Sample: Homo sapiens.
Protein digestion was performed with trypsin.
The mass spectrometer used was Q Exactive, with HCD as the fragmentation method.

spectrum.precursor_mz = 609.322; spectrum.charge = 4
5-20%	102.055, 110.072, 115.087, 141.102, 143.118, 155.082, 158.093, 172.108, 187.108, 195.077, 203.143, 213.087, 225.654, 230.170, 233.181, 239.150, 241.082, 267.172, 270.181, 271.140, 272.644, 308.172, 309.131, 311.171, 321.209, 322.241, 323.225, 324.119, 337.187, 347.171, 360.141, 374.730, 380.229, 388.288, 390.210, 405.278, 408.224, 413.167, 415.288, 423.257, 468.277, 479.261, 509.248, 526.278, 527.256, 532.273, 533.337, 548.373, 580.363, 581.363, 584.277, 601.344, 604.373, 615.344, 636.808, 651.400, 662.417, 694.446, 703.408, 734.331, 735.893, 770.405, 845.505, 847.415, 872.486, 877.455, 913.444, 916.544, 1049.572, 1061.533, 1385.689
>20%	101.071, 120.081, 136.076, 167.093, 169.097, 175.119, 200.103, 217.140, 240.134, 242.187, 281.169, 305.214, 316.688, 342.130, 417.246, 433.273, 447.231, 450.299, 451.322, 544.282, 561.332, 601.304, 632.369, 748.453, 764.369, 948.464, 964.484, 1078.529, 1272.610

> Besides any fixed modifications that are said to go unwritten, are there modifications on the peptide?
Yes. Modification(s): a TMTpro tag on the N-terminus and carbamidomethylation on H9.

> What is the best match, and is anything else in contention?
  [+304.2071]-QQAAQAFIH[+57.0215]NSLYGPGTNR 90%

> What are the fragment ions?
101.071 -> immonium Q; 110.072 -> immonium H; 120.081 -> immonium F; 136.076 -> immonium Y; 158.093 -> y1-17; 175.119 -> y1; 271.140 -> int(QAA); 272.644 -> y5^2+; 305.214 -> tag ion; 347.171 -> int(QAF); 390.210 -> y3; 405.278 -> a1; 433.273 -> b1; 447.231 -> y4; 509.248 -> int(IH[+57.0215]NS); 526.278 -> y5-18; 527.256 -> y5-17; 533.337 -> a2; 544.282 -> y5; 561.332 -> b2; 584.277 -> y6-17; 601.304 -> y6; 604.373 -> a3; 615.344 -> b3-17; 632.369 -> b3; 636.808 -> y11^2+; 703.408 -> b4; 735.893 -> b10^2+; 764.369 -> y7; 770.405 -> b11-18^2+; 877.455 -> y8; 964.484 -> y9; 1049.572 -> b7; 1078.529 -> y10; 1272.610 -> y11; 1385.689 -> y12

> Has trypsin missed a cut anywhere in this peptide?
No, none.

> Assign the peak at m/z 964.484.
The ion at m/z 964.484 is y9, corresponding to the last 9 residues (SLYGPGTNR), charge 1+.

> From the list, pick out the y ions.
y1, y3, y4, y5, y6, y7, y8, y9, y10, y11 and y12.